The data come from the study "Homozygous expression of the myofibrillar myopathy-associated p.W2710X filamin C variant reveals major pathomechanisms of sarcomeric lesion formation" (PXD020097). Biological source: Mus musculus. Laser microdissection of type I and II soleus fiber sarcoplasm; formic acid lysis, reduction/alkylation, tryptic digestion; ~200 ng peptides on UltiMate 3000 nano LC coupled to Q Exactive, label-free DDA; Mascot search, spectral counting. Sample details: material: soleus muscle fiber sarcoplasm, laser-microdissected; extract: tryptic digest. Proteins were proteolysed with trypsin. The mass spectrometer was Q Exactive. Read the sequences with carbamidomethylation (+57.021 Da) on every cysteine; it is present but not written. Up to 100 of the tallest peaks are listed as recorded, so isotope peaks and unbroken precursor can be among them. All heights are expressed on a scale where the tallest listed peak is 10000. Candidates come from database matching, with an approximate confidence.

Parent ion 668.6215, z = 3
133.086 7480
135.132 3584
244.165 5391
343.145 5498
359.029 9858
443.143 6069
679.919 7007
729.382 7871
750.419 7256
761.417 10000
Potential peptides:
* DDDPYCVACFGELFAPK, 60%
* other, 40%
Peak annotations: 244.165 y2, 761.417 y7, 443.143 b4